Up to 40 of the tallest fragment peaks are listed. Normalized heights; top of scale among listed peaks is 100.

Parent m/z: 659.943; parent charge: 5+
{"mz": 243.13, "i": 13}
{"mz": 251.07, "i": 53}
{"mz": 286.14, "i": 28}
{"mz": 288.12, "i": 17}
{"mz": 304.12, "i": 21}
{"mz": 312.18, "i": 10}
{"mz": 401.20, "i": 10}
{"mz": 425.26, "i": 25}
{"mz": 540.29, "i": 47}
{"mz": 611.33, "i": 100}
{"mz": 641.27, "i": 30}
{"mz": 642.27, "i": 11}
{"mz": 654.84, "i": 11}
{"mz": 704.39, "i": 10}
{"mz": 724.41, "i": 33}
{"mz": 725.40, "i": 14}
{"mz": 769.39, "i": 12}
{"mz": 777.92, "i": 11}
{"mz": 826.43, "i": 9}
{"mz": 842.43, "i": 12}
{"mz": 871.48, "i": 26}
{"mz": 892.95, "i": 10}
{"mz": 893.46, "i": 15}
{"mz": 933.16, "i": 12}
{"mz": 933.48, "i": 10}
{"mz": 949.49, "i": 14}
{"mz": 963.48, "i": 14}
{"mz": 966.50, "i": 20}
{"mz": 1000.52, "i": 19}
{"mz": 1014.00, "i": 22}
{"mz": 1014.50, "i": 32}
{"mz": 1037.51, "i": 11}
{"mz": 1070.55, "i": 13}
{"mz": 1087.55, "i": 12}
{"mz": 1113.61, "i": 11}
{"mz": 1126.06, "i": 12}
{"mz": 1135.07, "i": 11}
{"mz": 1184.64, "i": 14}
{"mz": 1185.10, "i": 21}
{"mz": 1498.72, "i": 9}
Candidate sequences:
1. GVEITGEIKPEYSEILSHEALEFLADLHR (confidence 0.90)
Mods: none
Calculated mass: 3294.6772 Da
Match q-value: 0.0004
Measured neutral mass: 3294.679 Da
Stretches of unproven order: G1-E3, T5-K9, P10-L16, S17-E19, H28-R29
Interpreted peaks: y5+ at 611.33; y4+ at 540.29; y6+ at 724.41; b3+ at 286.14; y7+ at 871.48; y3+ at 425.26; y20++ at 1185.10; y25+++ at 966.50; y8+ at 1000.52; internal TGE at 288.12; y10+ at 1184.64; internal EI at 243.13; y13++ at 769.39; y9+ at 1113.61; internal EITG at 401.20; y2+ at 312.18

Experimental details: Material from Pocillopora acuta was analysed. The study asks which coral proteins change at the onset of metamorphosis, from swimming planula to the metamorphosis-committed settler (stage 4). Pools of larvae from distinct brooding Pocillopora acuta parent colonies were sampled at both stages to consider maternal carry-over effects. Sample conditions: material: whole larvae (pool of 10); time: planula larva. The enzyme used for digestion was trypsin. Measured on Q Exactive HF (HCD).